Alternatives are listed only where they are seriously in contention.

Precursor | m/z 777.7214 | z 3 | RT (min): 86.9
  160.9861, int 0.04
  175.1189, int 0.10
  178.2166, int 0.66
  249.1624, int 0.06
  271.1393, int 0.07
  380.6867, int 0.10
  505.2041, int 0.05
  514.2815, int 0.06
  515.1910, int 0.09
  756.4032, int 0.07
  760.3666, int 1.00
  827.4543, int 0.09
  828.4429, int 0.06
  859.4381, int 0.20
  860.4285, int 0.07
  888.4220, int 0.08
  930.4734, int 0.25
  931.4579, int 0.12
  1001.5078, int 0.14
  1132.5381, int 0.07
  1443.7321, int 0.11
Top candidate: GDC[Carbamidomethyl]TVLK[GG]PTLMAAVPEIMDR
Conf.: 90%
PTMs: carbamidomethylation on C3 and a diglycine remnant of ubiquitin on K7
Chemical formula: C98H167N27O32S3
Calculated monoisotopic mass: 2330.1433 Da
Error: -0.4 ppm
Explained intensity: 64%
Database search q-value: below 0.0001
Observed mass: 2330.142 Da
Assigned peaks:
- 760.3666: y6
- 930.4734: y8
- 859.4381: y7
- 1001.5078: y9
- 1443.7321: y13
- 380.6867: y6(2+)
- 175.1189: y1
- 515.1910: b5-18
- 888.4220: b7
- 1132.5381: y10
- 860.4285: a7

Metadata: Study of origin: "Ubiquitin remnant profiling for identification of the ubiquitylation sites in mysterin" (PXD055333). Taxonomy: Homo sapiens. The sample: strain: HEK293T; material: cells; genotype: mysterin RING finger mutant (H4014N) overexpression; extract: K-ε-GG ubiquitin remnant peptide enrichment. The peptides come from proteins digested with trypsin. Fragmentation was carried out by HCD, with Orbitrap Fusion Lumos as the instrument.